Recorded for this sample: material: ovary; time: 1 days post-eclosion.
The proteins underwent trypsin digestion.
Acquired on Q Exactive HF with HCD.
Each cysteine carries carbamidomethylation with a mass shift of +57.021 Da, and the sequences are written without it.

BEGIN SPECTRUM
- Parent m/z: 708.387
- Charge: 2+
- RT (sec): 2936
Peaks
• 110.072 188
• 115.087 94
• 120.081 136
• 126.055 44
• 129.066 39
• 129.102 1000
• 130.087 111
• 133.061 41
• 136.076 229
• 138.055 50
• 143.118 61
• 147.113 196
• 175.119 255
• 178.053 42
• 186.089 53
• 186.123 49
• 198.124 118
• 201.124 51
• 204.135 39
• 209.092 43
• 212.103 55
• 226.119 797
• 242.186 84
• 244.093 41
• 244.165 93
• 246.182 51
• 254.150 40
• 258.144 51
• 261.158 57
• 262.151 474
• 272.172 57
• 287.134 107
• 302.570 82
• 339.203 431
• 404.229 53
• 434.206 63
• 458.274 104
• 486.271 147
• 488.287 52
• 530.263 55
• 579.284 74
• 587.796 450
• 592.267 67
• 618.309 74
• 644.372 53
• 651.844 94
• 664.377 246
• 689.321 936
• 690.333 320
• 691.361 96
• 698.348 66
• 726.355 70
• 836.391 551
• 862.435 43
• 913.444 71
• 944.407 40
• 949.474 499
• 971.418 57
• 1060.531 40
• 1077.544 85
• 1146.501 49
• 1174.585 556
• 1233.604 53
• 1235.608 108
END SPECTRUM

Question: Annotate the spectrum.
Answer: 175.119 = y1; 262.151 = y2; 592.267 = y6; 689.321 = y7; 836.391 = y8; 949.474 = y9; 1174.585 = y11; 587.796 = y11²⁺; 651.844 = y12²⁺; 242.186 = b2; 530.263 = y10-H2O²⁺; 579.284 = y11-NH3²⁺; 198.124 = internal-PQ-CO; 212.103 = internal-PGG; 226.119 = internal-PQ; 261.158 = internal-IF; 339.203 = internal-PQI; 486.271 = internal-PQIF; 120.081 = immonium F

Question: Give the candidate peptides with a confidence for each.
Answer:
1) LKPQIFPGGTDSR	0.99